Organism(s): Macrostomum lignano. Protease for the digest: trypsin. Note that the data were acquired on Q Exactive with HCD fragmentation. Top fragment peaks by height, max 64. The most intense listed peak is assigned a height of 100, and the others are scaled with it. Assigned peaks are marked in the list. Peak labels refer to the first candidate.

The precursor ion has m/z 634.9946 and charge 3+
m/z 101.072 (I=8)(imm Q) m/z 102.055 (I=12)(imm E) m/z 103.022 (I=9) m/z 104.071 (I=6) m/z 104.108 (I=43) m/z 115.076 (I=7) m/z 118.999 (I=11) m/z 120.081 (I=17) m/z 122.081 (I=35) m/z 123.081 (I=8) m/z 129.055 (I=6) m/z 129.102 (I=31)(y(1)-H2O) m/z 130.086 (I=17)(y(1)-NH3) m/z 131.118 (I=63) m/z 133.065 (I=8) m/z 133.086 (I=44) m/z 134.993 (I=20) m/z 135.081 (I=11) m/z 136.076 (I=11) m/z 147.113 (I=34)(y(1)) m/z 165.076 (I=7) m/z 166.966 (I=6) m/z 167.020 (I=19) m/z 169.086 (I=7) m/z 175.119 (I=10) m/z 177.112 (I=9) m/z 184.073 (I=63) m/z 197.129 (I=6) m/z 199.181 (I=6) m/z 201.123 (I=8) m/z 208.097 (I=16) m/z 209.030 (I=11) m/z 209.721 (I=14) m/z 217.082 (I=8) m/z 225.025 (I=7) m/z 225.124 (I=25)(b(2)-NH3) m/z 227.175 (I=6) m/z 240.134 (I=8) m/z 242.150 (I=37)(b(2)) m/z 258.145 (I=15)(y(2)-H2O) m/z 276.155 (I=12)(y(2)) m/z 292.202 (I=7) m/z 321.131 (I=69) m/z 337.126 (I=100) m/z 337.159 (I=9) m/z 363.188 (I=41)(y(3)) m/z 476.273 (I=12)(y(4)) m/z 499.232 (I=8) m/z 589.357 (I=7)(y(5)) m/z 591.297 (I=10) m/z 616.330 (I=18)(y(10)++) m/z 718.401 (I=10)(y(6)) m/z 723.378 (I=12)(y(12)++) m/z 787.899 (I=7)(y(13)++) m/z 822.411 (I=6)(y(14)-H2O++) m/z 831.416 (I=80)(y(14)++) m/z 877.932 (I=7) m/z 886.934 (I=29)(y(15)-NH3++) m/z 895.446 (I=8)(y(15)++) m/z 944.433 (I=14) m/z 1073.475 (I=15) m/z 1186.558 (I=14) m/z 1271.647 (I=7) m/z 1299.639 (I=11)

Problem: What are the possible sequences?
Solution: LQSEVDRLEDELLSEK (confident)